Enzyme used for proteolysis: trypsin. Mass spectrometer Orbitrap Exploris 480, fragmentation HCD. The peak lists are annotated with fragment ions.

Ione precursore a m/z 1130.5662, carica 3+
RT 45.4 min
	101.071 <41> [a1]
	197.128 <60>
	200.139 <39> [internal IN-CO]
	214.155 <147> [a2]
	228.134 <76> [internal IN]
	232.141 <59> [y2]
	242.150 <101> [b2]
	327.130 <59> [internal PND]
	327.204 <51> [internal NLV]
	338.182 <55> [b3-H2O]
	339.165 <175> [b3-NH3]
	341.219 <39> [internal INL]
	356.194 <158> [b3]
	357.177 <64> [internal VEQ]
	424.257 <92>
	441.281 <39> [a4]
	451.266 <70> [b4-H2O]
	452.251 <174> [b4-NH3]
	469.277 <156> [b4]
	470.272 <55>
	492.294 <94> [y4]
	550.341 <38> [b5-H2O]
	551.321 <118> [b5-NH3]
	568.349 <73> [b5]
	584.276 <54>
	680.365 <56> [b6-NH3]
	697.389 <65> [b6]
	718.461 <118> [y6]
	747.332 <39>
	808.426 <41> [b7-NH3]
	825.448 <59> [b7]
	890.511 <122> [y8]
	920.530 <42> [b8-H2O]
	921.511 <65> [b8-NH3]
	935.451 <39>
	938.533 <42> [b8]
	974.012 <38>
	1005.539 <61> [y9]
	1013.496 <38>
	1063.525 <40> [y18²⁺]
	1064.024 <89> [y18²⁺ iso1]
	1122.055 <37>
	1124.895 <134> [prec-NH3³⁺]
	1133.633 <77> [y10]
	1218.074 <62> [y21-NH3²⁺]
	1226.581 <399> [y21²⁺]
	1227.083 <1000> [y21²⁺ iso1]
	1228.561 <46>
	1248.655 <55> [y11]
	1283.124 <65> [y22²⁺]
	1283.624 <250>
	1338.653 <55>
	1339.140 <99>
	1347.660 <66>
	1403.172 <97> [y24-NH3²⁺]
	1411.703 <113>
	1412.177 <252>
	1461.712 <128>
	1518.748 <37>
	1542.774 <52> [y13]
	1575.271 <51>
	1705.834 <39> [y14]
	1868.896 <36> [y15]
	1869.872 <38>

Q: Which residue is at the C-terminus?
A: The residue is arginine (R).

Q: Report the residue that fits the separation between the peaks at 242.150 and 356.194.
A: gap=114.044; residue=asparagine (N); residue mass=114.043

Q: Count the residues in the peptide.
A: The peptide has 29 residues.

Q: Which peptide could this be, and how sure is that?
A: QINLVEQLPNDTGVYYMYDKDGDLIFLGR
Estimated probability: 99%

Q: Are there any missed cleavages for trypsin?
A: The count is 1, after K20.

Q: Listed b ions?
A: b2, b3, b4, b5, b6, b7 and b8.

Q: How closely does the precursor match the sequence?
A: +3.5 ppm, based on a calculated m/z of 1130.5623.

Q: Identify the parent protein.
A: DNA polymerase III, epsilon subunit (Celly_3280, F0RF80, Cellulophaga lytica), residues 186 to 214.